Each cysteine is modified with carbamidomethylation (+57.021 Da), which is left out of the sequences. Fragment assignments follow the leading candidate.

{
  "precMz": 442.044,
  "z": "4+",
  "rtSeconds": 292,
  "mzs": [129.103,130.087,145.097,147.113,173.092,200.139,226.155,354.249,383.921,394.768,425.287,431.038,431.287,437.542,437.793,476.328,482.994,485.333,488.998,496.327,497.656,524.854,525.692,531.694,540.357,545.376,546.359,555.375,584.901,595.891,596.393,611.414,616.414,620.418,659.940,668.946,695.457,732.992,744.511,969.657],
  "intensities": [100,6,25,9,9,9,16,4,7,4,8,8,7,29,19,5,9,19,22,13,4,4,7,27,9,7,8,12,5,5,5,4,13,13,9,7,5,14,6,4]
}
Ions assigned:
  129.103 y1-18
  437.542 prec-18^4
  531.694 y15^3
  145.097 a2
  488.998 y14^3
  437.793 prec-17^4
  485.333 y9^2
  226.155 int(KP)
  732.992 y14^2
  496.327 int(PKAAK)
  620.418 y12^2
  616.414 y6
  555.375 y16^3
  147.113 y1
  540.357 b16^3
  173.092 b2
  200.139 int(AK)
  425.287 int(AKPK)
  383.921 b11^3
  545.376 y5
  130.087 y1-17
  744.511 y7
  584.901 y11^2
  354.249 int(KPK)
  497.656 b15^3
  969.657 y9
First choice: TAKPKAAKPKKAAAKKK
Conf.: confident, 99%
Mods: none
Chemical formula: C80H149N25O19
Theoretical neutral mass: 1764.1462 Da
Intensity explained: 83%
Backbone bonds with an ion: 11 of 16
Taxon: Homo sapiens
Precursor neutral mass: 1764.147 Da

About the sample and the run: The sample was taken from Homo sapiens. Recorded for this sample: material: breast milk. Proteolysis was carried out with trypsin. Fragmentation method: HCD.